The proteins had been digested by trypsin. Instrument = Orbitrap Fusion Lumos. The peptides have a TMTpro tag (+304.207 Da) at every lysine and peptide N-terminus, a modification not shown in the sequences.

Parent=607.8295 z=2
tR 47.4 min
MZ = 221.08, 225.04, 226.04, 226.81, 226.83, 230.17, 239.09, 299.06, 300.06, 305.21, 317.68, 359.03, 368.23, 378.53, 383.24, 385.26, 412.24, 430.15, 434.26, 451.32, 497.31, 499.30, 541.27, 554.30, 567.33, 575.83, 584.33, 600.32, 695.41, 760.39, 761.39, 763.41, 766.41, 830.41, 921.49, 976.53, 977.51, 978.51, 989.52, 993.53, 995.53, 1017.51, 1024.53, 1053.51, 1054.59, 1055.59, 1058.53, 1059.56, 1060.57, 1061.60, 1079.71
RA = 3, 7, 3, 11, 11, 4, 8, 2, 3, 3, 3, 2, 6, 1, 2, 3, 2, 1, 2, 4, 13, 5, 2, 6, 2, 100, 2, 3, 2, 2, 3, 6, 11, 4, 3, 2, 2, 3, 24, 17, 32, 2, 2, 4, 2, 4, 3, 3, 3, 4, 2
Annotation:
- y3+, 385.26
- y4+, 499.30
- y6+, 763.41
- b4+, 830.41
- y3-NH3+, 368.23
- b4-CH4SO+, 766.41
- parent-CH4SO++, 575.83
- cleaved tag, 305.21
Interpretation: M(+15.99)YTNPLR [0.90]
Mods: oxidation on M1
Elemental formula: C47[13C]7H88N12[15N]2O15S
Cleavages seen: 3 of 6
Residues whose order the peaks leave open: Y2-T3, P5-R7